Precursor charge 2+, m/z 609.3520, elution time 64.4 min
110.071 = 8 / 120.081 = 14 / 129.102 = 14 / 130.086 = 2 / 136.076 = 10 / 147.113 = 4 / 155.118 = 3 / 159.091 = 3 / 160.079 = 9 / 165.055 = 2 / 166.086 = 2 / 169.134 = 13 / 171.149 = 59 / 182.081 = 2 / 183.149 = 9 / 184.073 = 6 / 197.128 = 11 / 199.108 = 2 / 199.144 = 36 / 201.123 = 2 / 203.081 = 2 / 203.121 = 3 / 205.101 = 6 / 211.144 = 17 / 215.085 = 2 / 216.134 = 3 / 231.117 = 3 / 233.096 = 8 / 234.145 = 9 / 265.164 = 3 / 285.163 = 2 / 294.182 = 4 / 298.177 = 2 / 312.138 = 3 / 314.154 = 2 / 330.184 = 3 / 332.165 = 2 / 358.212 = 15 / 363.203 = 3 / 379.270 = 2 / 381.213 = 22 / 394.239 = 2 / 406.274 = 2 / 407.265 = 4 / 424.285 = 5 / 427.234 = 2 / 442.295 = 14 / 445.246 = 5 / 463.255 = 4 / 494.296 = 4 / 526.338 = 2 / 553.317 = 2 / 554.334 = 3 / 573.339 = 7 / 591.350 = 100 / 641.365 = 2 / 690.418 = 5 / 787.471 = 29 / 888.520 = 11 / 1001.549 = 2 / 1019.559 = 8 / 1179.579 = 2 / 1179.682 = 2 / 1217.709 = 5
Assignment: VVMTPVPLFSK
ID confidence: 0.99
PTMs: none
Chemical formula: C58H96N12O14S
Calculated monoisotopic mass: 1216.6890 Da
Precursor error: +0.4 ppm
Intensity explained: 82%
Cleavages seen: 9 of 10
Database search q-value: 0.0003
Protein: Cyclin-G-associated kinase (GAK, O14976)
Protein positions: 580-590
Organism: Homo sapiens
Stretches of unproven order: none
Assigned peaks: 591.35: y5, 171.15: a2, 199.14: b2, 787.47: y7, 381.21: y3, 211.14: int. PL, 358.21: int. PLF, 120.08: Imm-F, 129.10: y1-H2O, 169.13: int. PV-CO, 197.13: int. PV, 888.52: y8, 183.15: int. PL-CO, 234.15: y2, 233.10: int. MT, 1019.56: y9, 573.34: y5-H2O, 205.10: int. MT-CO, 690.42: y6, 445.25: int. PLFS, 494.30: y4, 407.27: int. PVPL, 294.18: int. PVP, 147.11: y1, 330.18: b3, 554.33: int. PVPLF, 363.20: y3-H2O, 231.12: int. VM, 203.12: int. VM-CO, 216.13: y2-H2O, 1001.55: y9-H2O, 215.09: int. MT-H2O, 298.18: int. TPV, 130.09: y1-NH3, 332.17: int. VMT, 199.11: int. TP, 314.15: int. VMT-H2O, 394.24: y7++, 641.37: int. PVPLFS

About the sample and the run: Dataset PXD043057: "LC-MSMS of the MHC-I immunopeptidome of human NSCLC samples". Sample species: Homo sapiens. Sample details: material: lung tumor tissue; clinical group: non-small cell lung carcinoma; extract: MHC class I immunoprecipitation (W6/32), eluted peptides. No protease step here; the peptides were measured undigested. The measurements were made on orbitrap.